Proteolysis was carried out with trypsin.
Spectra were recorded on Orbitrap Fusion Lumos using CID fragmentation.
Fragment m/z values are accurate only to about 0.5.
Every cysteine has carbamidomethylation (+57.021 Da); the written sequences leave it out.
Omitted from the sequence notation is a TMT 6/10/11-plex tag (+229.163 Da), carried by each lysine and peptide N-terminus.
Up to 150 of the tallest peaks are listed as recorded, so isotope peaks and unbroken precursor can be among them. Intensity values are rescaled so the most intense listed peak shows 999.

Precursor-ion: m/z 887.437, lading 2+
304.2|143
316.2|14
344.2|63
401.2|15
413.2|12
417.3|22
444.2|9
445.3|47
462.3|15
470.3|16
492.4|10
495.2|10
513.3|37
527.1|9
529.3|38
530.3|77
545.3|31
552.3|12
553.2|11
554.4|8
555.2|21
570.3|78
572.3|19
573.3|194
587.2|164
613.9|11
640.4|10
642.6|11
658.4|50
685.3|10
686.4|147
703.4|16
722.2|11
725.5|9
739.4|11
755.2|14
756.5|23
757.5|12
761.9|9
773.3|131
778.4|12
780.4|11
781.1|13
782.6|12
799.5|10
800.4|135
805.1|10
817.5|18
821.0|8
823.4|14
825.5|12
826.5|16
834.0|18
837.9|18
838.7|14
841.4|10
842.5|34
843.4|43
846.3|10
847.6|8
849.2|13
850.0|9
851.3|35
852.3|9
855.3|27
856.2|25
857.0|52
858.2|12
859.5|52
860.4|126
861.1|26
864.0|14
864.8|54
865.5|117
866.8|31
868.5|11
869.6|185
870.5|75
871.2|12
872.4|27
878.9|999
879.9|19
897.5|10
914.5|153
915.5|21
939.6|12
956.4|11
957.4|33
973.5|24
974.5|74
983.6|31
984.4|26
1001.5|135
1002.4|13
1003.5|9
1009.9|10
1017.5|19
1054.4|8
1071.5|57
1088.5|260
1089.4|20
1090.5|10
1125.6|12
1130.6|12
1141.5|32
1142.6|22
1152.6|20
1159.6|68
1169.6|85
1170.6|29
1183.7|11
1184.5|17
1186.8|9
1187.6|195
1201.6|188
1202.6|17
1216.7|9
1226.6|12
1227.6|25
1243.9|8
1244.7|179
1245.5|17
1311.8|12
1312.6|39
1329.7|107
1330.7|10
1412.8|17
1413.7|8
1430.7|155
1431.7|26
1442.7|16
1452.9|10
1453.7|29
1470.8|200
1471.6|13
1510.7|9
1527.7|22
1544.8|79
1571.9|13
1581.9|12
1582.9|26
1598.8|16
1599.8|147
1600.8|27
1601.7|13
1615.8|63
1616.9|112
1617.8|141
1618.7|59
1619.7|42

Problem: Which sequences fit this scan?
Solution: NTQINNSWGPEER
Posterior probability: 0.99

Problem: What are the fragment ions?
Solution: precursor-H2O++ (878.9) | y9 (1088.5) | b11 (1470.8) | b8 (1187.6) | b3 (573.3) | y10 (1201.6) | b9 (1244.7) | y5 (587.2) | y12 (1430.7) | b6 (914.5) | b4 (686.4) | b12 (1599.8) | y2 (304.2) | b5 (800.4) | b7 (1001.5) | y6 (773.3) | y7 (860.4) | y11 (1329.7) | b8-H2O (1169.6) | y5-NH3 (570.3) | y4 (530.3) | y8 (974.5) | a8 (1159.6) | b1 (344.2) | y9-NH3 (1071.5) | a4 (658.4) | b2 (445.3) | y7-NH3 (843.4) | y11-NH3 (1312.6) | y4-NH3 (513.3) | y7-H2O (842.5) | y8-NH3 (957.4) | a3 (545.3) | b7-H2O (983.6) | b11-NH3 (1453.7) | b12 13C (1600.8) | b12-NH3 (1582.9) | y12 13C (1431.7) | b9-NH3 (1227.6) | a7 (973.5) | a2 (417.3) | b6 13C (915.5) | y9 13C (1089.4) | y10 13C (1202.6) | b9 13C (1245.5) | b11 13C (1471.6) | b7 13C (1002.4) | y11 13C (1330.7)

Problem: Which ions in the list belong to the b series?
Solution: b1, b2, b3, b4, b5, b6, b7, b8, b9, b11 and b12.

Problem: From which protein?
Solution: Galectin-5 (Lgals5, P47967), residues 70 to 82; the same sequence is also encoded elsewhere (other genes: 1).

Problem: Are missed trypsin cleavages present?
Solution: The peptide contains none.

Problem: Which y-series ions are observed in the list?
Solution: y2, y4, y5, y6, y7, y8, y9, y10, y11 and y12.